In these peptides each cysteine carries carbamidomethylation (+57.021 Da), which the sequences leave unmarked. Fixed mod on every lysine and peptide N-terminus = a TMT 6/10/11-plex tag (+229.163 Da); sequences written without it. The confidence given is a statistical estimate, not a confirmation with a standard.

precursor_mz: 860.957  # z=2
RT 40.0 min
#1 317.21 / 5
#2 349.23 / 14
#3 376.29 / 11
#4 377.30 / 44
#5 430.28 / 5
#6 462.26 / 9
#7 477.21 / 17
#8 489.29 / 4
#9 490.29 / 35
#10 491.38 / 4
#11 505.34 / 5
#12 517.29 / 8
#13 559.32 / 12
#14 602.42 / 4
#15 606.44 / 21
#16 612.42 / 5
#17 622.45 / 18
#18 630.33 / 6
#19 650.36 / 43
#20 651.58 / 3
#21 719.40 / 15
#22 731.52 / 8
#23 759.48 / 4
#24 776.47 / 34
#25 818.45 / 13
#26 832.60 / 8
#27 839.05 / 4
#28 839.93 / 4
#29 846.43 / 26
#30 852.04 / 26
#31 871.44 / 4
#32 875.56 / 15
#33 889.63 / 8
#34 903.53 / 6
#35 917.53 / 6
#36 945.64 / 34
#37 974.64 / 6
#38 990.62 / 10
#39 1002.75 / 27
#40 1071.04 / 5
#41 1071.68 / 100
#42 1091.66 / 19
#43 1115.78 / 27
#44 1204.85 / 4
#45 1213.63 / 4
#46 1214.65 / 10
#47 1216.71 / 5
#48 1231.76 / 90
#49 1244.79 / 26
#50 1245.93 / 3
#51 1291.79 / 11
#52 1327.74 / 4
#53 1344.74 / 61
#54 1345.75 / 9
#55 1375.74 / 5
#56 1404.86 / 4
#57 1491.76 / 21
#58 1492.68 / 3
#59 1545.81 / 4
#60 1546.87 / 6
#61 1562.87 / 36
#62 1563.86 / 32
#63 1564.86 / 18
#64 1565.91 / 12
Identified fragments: {"477.21": "y4", "606.44": "y5 +E", "719.40": "y6 +L", "776.47": "y7 +G", "875.56": "y8 +V", "1071.68": "y10 +PV", "1231.76": "y11 +C", "1344.74": "y12 +I", "377.30": "b1 +F", "490.29": "b2 +I", "650.36": "b3 +C", "846.43": "b5 +PV", "945.64": "b6 +V", "1002.75": "b7 +G", "1115.78": "b8 +L", "1244.79": "b9 +E", "1375.74": "b10 +M", "1546.87": "b12 +NG", "759.48": "y7-NH3", "1213.63": "y11-H2O", "1214.65": "y11-NH3", "1327.74": "y12-NH3", "349.23": "a1", "622.45": "a3", "1216.71": "a9", "852.04": "prec-H2O 2+", "491.38": "b2 M+1", "1245.93": "b9 M+1", "1345.75": "y12 M+1"}
Candidates: {"FICPVVGLEMNGR": "99%"}
Mods: only the fixed ones
Monoisotopic mass: 1719.9003 Da
Matched intensity: 69%
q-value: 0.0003
Protein match: Replication termination factor 2 (RTF2, Q9BY42)
Protein positions: 119-131
Order taken from the database: P4-V5, N11-G12

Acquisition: The sample was prepared from Homo sapiens. Sample conditions: material: cell line lysate. The digestion used trypsin. Recorded with CID fragmentation (instrument: Orbitrap Fusion). Low-resolution MS/MS; allow 0.5 m/z on fragment masses.